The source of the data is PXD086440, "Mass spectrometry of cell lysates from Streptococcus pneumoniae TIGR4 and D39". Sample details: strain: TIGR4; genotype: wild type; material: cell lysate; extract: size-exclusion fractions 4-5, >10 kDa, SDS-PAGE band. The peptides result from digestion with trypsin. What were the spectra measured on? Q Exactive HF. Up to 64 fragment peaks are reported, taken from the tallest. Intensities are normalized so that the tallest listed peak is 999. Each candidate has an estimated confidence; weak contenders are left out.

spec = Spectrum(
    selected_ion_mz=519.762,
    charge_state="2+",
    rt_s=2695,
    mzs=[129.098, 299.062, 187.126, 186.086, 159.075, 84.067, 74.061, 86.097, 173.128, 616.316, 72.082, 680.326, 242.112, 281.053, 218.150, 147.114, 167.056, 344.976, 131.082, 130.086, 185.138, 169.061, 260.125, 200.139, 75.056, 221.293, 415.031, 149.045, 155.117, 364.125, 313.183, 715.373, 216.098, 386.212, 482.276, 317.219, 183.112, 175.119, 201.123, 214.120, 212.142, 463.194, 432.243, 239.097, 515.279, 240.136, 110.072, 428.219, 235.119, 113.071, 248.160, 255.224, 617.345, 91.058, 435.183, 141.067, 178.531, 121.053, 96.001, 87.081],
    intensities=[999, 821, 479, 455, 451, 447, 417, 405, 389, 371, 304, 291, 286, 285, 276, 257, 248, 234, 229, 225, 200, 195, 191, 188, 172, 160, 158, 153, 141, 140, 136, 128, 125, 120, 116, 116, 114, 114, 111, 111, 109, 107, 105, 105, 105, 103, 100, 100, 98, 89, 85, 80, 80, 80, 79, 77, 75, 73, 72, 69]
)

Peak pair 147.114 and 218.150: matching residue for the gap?
They sit 71.036 apart, and that matches alanine (A) (residue mass 71.037).

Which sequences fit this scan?
TGTVTM[+15.9949]DVAK
Match probability: 99%

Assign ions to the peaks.
72.082 = imm. V | 74.061 = a1 | 130.086 = y1-NH3 | 131.082 = a2 | 141.067 = b2-H2O | 147.114 = y1 | 159.075 = b2 | 200.139 = y2-H2O | 201.123 = y2-NH3 | 218.150 = y2 | 242.112 = b3-H2O | 260.125 = b3 | 317.219 = y3 | 432.243 = y4 | 515.279 = y5-CH4SO | 680.326 = y6

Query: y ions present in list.
y1, y2, y3, y4 and y6.

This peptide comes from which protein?
Large ribosomal subunit protein uL1 (rplA, Q04LP6, Streptococcus pneumoniae), residues 142 to 151.

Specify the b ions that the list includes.
b2 and b3.

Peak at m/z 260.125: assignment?
The peak at m/z 260.125 belongs to b3, i.e. the first 3 residues (TGT), charge 1+.